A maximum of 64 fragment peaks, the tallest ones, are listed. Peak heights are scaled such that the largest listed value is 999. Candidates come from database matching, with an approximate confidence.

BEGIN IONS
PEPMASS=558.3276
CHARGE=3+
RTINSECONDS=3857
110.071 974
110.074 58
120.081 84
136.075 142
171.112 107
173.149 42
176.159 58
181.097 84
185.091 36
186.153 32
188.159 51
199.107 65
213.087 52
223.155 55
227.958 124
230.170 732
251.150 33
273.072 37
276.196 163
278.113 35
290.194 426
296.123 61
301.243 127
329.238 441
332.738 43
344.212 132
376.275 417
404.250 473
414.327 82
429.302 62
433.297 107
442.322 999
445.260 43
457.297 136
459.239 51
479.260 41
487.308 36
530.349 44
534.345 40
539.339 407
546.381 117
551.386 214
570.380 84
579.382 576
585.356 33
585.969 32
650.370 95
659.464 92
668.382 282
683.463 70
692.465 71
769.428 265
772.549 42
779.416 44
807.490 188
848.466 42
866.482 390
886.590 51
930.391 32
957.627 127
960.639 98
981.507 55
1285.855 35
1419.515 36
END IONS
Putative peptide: (+229.16)-VLHIDPTEYK(+229.16), high, 99%
Molecular formula: C72[13C]8H127N15[15N]2O21
Precursor mass error: +0.5 ppm
Intensity explained: 77%
Backbone bonds with an ion: 9 of 9
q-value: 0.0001
Source protein: Coatomer subunit alpha (alphaCOP, O77285)
Protein's organism: Drosophila melanogaster
Order not fixed by the main ion series: none
Assigned peaks: 110.071 imm(H) | 136.075 imm(Y) | 171.112 int. PT-CO | 181.097 int. PT-H2O | 185.091 int. DP-CO | 199.107 int. PT | 213.087 int. DP | 223.155 int. LH-CO | 230.170 cleaved tag | 251.150 int. LH | 290.194 b3(2+) | 301.243 a1 | 329.238 b1 | 376.275 y1 | 404.250 b5(2+) | 414.327 a2 | 442.322 b2 | 479.260 int. LHID | 539.339 y2 | 551.386 a3 | 579.382 b3 | 650.370 y3-H2O | 668.382 y3 | 692.465 b4 | 769.428 y4 | 807.490 b5 | 848.466 y5-H2O | 866.482 y5 | 981.507 y6

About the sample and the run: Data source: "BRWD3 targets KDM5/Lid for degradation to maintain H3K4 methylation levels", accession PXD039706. This one is from Drosophila melanogaster. Conditions of this sample: material: embryos; time: 18-24 h after egg laying; extract: anti-HA immunoprecipitation; mixed conditions: BRWD3-HA IP and Oregon-R control IP, 3 replicates each. Proteins were digested with trypsin. Peptides were fragmented with HCD and the spectra were recorded on Orbitrap Fusion.